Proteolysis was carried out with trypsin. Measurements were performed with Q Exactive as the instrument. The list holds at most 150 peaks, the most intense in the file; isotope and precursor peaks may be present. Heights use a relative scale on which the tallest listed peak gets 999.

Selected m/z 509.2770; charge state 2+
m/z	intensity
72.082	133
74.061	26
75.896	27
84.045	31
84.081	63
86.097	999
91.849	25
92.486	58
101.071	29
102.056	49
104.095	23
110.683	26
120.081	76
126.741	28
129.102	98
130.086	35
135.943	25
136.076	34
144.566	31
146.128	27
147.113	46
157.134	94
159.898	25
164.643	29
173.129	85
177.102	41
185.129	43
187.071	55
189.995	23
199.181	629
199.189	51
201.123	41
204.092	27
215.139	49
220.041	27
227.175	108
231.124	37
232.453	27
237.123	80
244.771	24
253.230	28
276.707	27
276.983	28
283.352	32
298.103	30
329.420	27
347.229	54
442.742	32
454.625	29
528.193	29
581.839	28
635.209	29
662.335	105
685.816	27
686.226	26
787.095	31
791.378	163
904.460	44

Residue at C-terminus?
Lysine (K).

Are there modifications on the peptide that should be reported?
No modifications to list.

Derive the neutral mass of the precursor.
Neutral mass: 1016.539 Da; formula: (m/z − 1.00728) × 2.

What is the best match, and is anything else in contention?
LLEGEETVK
Posterior probability: 0.99

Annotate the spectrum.
147.113 = y1 +K, 347.229 = y3 +TV, 662.335 = y6 +GEE, 791.378 = y7 +E, 904.460 = y8 +L, 227.175 = b2 +LL, 129.102 = y1-H2O, 130.086 = y1-NH3, 199.181 = a2, 173.129 = int(TV-CO), 187.071 = int(EG), 201.123 = int(TV), 72.082 = Imm-V, 74.061 = Imm-T, 84.045 = Imm-E-H2O, 84.081 = Imm-K-NH3, 86.097 = Imm-L/I, 102.056 = Imm-E

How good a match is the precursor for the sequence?
We calculate m/z 509.2768, so the error is +0.4 ppm.

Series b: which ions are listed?
b2.

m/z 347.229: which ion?
m/z 347.229: y3, the last 3 residues (TVK), charge 1+.